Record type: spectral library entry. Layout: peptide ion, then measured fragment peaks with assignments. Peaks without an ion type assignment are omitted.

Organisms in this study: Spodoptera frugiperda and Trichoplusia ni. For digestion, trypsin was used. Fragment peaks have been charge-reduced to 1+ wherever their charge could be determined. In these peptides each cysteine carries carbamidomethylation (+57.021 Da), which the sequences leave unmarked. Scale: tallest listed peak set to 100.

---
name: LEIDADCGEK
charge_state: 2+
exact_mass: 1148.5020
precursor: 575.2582
mzs: [215.139,129.102,243.134,794.299,907.382,493.208,147.113,130.086,679.270,333.178,608.234,258.145,347.102,1036.429,276.157]
intensities: [100,74,60,45,43,40,39,33,33,15,13,11,11,11,9]
label: ["a2","y1-H2O","b2","y7","y8","y4","y1","y1-NH3","y6","y3","y5","y2-H2O","int ADC","y9","y2"]
Estimated confidence: 0.99